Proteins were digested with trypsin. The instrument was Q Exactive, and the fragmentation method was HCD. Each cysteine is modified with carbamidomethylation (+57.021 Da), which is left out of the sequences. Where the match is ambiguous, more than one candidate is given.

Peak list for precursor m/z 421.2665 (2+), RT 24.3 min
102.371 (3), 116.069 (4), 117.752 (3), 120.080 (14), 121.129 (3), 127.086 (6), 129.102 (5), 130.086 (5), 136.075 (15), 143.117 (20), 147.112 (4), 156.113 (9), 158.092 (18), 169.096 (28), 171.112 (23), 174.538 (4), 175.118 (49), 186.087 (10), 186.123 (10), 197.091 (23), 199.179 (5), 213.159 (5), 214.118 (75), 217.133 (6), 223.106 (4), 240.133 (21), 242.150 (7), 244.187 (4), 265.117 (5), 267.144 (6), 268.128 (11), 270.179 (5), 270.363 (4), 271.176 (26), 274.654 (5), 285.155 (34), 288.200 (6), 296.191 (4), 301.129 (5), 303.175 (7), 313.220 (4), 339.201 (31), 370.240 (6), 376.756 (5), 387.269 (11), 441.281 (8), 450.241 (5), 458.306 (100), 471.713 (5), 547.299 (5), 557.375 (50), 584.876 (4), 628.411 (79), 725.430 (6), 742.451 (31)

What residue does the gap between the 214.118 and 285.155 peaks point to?
The peaks are 71.037 apart, matching alanine (A) with residue mass 71.037.

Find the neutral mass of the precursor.
840.518 Da; that is (m/z − 1.00728) times 2.

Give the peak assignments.
y1 (175.12) | y2 (288.20) | y3 (387.27) | y4 (458.31) | y5 (557.38) | y6 (628.41) | y7 (742.45) | b2 (214.12) | b3 (285.16) | y1-NH3 (158.09) | y2-NH3 (271.18) | y3-NH3 (370.24) | y4-NH3 (441.28) | y7-NH3 (725.43) | b2-NH3 (197.09) | b3-H2O (267.14) | b3-NH3 (268.13) | a2 (186.12) | internal-AV-CO (143.12) | internal-AV (171.11) | internal-NA (186.09) | internal-VL (213.16) | internal-AVA (242.15) | internal-VAV (270.18)

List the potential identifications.
#1 VNAVAVLR	99%

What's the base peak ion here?
The peak at m/z 458.306 is the ion y4, which here means the last 4 residues (AVLR), charge 1+.

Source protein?
Superoxide dismutase [Cu-Zn] (DASC09_023570, A0AAV5QKD6, Saccharomycopsis crataegensis), residues 2 to 9.

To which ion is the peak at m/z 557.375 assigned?
That peak, m/z 557.375, is y5: the last 5 residues (VAVLR), charge 1+.

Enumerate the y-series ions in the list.
y1, y2, y3, y4, y5, y6 and y7.